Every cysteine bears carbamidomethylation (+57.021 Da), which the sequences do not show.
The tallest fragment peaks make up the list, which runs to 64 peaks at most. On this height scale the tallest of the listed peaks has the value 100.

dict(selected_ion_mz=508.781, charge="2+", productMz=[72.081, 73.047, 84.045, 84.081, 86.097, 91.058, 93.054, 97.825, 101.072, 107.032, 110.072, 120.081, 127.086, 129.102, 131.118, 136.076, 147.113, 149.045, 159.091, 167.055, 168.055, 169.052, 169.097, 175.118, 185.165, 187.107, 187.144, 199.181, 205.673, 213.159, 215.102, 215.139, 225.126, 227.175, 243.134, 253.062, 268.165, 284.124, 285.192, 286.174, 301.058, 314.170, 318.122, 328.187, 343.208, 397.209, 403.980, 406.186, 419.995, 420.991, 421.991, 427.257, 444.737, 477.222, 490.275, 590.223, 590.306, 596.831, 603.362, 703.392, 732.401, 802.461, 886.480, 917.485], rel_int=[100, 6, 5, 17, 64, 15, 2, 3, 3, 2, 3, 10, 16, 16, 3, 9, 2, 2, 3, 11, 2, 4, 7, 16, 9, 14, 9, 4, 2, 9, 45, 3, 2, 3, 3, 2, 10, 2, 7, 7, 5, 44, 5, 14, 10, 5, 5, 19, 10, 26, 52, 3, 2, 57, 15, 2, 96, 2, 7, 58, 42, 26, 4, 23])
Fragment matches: 175.118 -> y(1) | 406.186 -> y(3) | 477.222 -> y(4) | 590.306 -> y(5) | 703.392 -> y(6) | 802.461 -> y(7) | 917.485 -> y(8) | 215.102 -> b(2) | 314.170 -> b(3) | 427.257 -> b(4) | 318.122 -> y(2)-NH3 | 187.107 -> a(2) | 286.174 -> a(3) | 185.165 -> internal VL-CO | 199.181 -> internal LL-CO | 213.159 -> internal VL | 227.175 -> internal LL | 328.187 -> internal DVL | 72.081 -> Imm-V | 86.097 -> Imm-L/I
Possible peptides:
- VDVLLAACR [high, 99%]
Chemical formula: C43H77N13O13S; Calculated mass: 1015.5485 Da; Intensity explained: 63%; Cleavages seen: 7 of 8; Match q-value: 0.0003; Protein match: Type IV pilus inner membrane component PilM (pilM, G3XD28); Precursor neutral mass: 1015.547 Da

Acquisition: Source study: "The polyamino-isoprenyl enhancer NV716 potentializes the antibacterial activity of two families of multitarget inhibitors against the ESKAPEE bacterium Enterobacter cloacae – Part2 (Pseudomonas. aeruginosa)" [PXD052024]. In terms of species, the sample is from Pseudomonas aeruginosa BWHPSA046. Experimental condition: strain: PAO1; material: total cell lysate; extract: streptavidin enrichment of desthiobiotin-clicked proteins. The digestion used trypsin. The spectra were recorded on Q Exactive Plus. The peak lists were processed by MaxQuant, which moves fragments of known charge to their 1+ m/z.